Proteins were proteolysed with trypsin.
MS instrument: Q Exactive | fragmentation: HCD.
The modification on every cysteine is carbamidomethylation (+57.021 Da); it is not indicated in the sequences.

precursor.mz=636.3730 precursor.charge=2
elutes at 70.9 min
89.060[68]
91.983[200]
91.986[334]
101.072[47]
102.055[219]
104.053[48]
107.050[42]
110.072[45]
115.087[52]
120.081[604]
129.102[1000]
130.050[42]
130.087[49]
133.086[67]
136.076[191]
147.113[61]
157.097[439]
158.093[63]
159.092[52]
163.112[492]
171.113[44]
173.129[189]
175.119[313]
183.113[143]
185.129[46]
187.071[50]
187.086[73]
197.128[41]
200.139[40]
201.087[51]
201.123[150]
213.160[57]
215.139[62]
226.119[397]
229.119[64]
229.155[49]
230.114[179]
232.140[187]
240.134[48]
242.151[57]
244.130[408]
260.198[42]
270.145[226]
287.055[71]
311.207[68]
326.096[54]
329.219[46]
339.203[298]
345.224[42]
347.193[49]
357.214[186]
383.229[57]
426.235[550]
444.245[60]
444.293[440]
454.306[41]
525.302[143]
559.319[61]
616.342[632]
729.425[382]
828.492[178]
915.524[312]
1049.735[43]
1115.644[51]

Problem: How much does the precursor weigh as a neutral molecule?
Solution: First m/z − 1.00728, then × 2: 1270.731 Da.

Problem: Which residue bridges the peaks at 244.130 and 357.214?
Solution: The difference is 113.084, which corresponds to leucine or isoleucine (L/I), residue mass 113.084.

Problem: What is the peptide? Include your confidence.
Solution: (carb)-ISLSVLGDVLGR [highly likely]

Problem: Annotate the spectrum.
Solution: 129.102 -> a1, 616.342 -> y6, 426.235 -> b4-18, 444.293 -> y4, 157.097 -> b1, 244.130 -> b2, 226.119 -> b2-18, 729.425 -> y7, 175.119 -> y1, 915.524 -> y9, 339.203 -> b3-18, 173.129 -> SL-28 internal, 232.140 -> y2, 357.214 -> b3, 828.492 -> y8, 201.123 -> SL internal, 183.113 -> SL-18 internal, 525.302 -> b5-18, 158.093 -> y1-17, 559.319 -> y5, 444.245 -> b4, 213.160 -> VL internal, 1115.644 -> y11, 329.219 -> a3, 171.113 -> LG internal, 345.224 -> y3

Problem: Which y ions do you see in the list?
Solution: y1, y2, y3, y4, y5, y6, y7, y8, y9 and y11.

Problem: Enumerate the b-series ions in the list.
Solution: b1, b2, b3 and b4.

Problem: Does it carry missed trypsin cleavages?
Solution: No.